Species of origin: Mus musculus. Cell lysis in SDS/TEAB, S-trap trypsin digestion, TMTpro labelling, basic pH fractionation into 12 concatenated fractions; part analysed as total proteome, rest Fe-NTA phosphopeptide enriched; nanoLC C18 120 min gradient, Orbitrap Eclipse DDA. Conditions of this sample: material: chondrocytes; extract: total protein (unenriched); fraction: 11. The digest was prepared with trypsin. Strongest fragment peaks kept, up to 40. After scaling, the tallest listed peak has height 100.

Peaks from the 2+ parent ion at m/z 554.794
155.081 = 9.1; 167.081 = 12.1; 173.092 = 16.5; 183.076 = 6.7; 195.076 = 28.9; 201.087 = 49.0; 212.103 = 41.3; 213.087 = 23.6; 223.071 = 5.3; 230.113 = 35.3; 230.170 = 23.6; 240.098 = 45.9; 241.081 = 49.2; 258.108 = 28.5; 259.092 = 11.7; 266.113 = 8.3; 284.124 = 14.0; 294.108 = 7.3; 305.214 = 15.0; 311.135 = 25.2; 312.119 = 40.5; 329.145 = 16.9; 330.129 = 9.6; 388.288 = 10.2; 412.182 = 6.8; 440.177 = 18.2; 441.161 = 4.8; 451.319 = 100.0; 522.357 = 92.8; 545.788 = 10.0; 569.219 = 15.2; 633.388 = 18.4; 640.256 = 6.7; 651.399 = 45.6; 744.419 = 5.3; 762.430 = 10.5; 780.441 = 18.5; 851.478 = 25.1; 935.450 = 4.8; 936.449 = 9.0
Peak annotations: 451.319 is y1 | 522.357 is y2 | 651.399 is y3 | 780.441 is y4 | 851.478 is y5 | 258.108 is b2 | 329.145 is b3 | 633.388 is y3-H2O | 762.430 is y4-H2O | 240.098 is b2-H2O | 241.081 is b2-NH3 | 311.135 is b3-H2O | 312.119 is b3-NH3 | 440.177 is b4-H2O | 441.161 is b4-NH3 | 569.219 is b5-H2O | 640.256 is b6-H2O | 230.113 is a2 | 545.788 is precursor-H2O(2+) | 173.092 is internal EA-CO | 183.076 is internal EA-H2O | 201.087 is internal EA | 259.092 is internal EE | 330.129 is internal EAE | 305.214 is tag ion
Candidate peptides:
  QEAEEAK(tmtpro), 0.99
PTMs: a TMTpro tag on K7 | Calculated monoisotopic mass: 1107.5733 Da | Backbone bonds with an ion: 5 of 6 | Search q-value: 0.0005 | From protein: Moesin (Msn, P26041) | Observed mass: 1107.573 Da | Order not shown by the fragments: Q1-E2